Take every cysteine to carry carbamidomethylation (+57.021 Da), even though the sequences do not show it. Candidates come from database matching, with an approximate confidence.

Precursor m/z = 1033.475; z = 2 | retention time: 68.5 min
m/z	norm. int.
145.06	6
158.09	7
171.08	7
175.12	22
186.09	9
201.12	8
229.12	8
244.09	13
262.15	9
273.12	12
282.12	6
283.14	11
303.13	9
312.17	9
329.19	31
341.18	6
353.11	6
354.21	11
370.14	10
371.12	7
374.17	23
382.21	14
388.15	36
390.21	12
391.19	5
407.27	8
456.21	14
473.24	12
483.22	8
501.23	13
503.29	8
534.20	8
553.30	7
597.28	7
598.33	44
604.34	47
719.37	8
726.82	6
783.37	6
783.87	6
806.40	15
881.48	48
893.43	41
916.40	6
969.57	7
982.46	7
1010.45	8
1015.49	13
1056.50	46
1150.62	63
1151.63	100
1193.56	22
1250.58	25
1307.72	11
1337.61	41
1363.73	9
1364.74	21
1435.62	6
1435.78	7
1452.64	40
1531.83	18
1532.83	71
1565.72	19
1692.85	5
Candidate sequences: no confident match
Neutral mass: 2064.935 Da

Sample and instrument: Digestion of the proteins employed trypsin. The spectra come from Q Exactive, and fragmentation was by HCD.